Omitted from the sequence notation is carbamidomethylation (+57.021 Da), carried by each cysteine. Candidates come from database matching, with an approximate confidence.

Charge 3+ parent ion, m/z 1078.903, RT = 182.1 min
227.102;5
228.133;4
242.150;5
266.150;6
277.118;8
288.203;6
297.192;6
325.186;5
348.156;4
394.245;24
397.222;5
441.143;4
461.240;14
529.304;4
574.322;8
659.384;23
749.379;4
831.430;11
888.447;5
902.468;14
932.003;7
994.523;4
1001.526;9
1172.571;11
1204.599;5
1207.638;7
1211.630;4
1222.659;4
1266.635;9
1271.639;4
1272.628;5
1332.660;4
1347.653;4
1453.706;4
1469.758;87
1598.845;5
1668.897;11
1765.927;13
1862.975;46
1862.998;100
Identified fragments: internal EP at 227.102, internal VAG at 228.133, internal PPA at 266.150, internal FE at 277.118, y2 at 288.203, internal PAK at 297.192, internal AFE at 348.156, internal PPAK at 394.245, b4 at 461.240, b5 at 574.322, y6 at 659.384, y8 at 831.430, y9 at 902.468, b18++ at 932.003, y10 at 1001.526, b14 at 1469.758, y16 at 1668.897, b17 at 1765.927, b18 at 1862.975, y18 at 1862.998
Peptide call: LAFELIQ[-17.0265]AAGM[+15.9949]VEPPAKPEEIVAGDSNAVLR
P(correct): 35%
Other candidates: nothing close

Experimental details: Sampled organism(s): Schistosoma mansoni. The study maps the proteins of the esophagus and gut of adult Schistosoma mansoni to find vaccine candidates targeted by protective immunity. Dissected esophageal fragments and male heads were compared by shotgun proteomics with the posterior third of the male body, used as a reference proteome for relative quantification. Sample details: material: male head; time: adult, 45 days after mouse infection; sex: male. Proteins were digested with trypsin.